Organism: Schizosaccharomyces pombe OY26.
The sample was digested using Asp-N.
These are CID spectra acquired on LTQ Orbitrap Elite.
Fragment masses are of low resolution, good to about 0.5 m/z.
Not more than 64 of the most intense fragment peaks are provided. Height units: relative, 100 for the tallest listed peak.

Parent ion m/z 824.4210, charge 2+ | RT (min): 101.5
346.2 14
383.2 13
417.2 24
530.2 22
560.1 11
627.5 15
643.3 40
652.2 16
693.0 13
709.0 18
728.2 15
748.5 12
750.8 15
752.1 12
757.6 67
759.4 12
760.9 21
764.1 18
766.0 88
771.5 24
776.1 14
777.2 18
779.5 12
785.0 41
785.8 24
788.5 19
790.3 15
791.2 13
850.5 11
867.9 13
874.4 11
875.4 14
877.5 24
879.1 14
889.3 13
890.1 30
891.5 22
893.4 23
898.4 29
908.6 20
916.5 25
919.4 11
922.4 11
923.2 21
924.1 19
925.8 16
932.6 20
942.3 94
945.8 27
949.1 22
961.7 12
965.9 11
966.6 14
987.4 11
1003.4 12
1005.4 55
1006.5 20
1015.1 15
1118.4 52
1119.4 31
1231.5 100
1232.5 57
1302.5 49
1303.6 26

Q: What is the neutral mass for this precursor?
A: Take the m/z, subtract 1.00728, multiply what remains by 2, and you get 1646.827 Da.

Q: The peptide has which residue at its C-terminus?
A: Valine (V)

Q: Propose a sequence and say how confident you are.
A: DINDGKSFQLLANNV 99%

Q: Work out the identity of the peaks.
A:
346.2  y3+
417.2  y4+
530.2  y5+
643.3  y6+ or b6+
766.0  b14++
771.5  y7+
877.5  b8+
987.4  b9-H2O+ or y9-H2O+
1005.4  y9+ or b9+
1118.4  b10+
1119.4  b10+ isotope
1231.5  b11+
1232.5  b11+ isotope
1302.5  b12+
1303.6  b12+ isotope

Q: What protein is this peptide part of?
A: Small ribosomal subunit protein uS13A (rps1801, P0CT66), residues 89 to 103.

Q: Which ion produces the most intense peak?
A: The signal at m/z 1231.5 corresponds to b11+, namely the first 11 residues (DINDGKSFQLL), charge 1+.

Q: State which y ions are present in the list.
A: y3, y4, y5 and y7.

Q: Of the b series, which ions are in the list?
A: b8, b10, b11, b12 and b14.